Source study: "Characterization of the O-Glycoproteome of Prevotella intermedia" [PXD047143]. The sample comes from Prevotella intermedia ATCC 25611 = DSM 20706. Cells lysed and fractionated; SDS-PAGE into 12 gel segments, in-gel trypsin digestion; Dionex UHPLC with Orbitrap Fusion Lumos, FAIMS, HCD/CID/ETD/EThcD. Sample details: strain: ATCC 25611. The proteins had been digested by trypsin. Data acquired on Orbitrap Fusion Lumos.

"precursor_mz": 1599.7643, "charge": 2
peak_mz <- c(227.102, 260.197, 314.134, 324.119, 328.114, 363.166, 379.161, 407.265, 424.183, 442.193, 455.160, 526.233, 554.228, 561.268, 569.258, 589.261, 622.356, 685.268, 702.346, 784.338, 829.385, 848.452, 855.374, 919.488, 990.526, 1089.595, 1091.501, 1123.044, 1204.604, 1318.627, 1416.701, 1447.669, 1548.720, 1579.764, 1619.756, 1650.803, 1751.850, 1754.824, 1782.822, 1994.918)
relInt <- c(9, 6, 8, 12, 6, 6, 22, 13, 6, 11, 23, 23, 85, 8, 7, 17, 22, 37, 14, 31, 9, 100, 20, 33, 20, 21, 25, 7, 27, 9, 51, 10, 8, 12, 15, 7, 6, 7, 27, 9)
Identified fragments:
260.197,y2 +IK
407.265,y3 +F
622.356,y5 +SQ
848.452,y7 +PE
919.488,y8 +A
990.526,y9 +A
1089.595,y10 +V
1416.701,y13 +PDD
1579.764,y14 +Y
1650.803,y15 +A
1751.850,y16 +T
1123.044,y20 2+
324.119,b3 +(-17.03)-QPD
455.160,b4 +M
554.228,b5 +V
685.268,b6 +M
784.338,b7 +V
855.374,b8 +A
1091.501,b10 +VH
1318.627,b12 +LN
1447.669,b13 +E
1548.720,b14 +T
1619.756,b15 +A
1782.822,b16 +Y
526.233,a5
1754.824,a16
227.102,PE internal
314.134,PES internal
328.114,PDD internal
363.166,SQF internal
442.193,PESQ internal
569.258,PDDVAA internal
589.261,PESQF internal
702.346,PESQFI internal
Proposed sequence: (-17.03)-QPDMVMVAVHLNETAYPDDVAAPESQFIK, high
Modified residues: cyclisation to pyroglutamate on the N-terminus
Calculated monoisotopic mass: 3197.5049 Da
Error: +2.8 ppm
Matched intensity: 90%
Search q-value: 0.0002
Observed mass: 3197.514 Da